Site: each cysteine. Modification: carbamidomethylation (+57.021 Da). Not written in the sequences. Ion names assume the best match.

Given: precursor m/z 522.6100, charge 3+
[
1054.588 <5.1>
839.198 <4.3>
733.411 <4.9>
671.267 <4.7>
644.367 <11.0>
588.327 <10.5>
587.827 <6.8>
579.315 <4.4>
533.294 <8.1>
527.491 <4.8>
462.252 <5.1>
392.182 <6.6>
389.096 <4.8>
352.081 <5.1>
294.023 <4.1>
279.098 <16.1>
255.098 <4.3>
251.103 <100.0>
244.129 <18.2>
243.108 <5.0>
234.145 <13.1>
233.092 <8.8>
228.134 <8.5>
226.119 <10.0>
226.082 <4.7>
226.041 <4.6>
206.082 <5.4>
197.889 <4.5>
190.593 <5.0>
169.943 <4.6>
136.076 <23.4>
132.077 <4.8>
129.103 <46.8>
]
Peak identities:
  234.15 y2 +KS
  462.25 y4 +ID
  533.29 y5 +A
  733.41 y7 +SL
  587.83 y11++
  644.37 y12++ +L
  279.10 b2 +DY
  392.18 b3 +L
  579.32 y11-NH3++
  251.10 a2
  228.13 internal LN
  243.11 internal NQ
  244.13 internal DK
  136.08 imm Y
Possible identities:
1) DYLNQAKSLAIDKS (confidence 90%)
Mods: none; Theoretical neutral mass: 1564.8097 Da; Error: -1.0 ppm; Backbone bonds with an ion: 6 of 13; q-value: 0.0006; From protein: Uncharacterized protein LOC113501910 isoform X1 (LOC113501910, A0A7E5WED3); Position in protein: 325-338; Precursor neutral mass: 1564.808 Da

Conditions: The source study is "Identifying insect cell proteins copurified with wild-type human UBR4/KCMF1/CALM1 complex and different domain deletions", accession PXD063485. Source organism: Trichoplusia ni. The digesting enzyme was Asp-N. Instrument used: Orbitrap Exploris 480. Fragmentation used: HCD.